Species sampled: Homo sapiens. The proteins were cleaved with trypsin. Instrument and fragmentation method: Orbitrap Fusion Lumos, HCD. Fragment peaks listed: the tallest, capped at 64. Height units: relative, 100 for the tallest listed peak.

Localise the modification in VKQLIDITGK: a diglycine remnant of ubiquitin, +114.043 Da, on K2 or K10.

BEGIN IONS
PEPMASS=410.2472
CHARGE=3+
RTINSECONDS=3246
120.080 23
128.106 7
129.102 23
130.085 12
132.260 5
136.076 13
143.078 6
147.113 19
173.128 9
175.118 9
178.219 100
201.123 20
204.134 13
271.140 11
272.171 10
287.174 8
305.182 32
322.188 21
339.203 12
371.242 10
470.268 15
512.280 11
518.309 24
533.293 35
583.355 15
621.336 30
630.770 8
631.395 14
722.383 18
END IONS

The modified site is K2, giving VK[GG]QLIDITGK. The observation of y1 at 147.113, y3 at 305.182 and y5 at 533.293 is consistent with K2 and inconsistent with K10.

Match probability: 99%
Assignments: 129.102 y1-H2O, 130.085 y1-NH3, 147.113 y1, 201.123 y4-NH3^2, 204.134 y2, 287.174 y3-H2O, 305.182 y3, 470.268 b3, 533.293 y5, 583.355 b4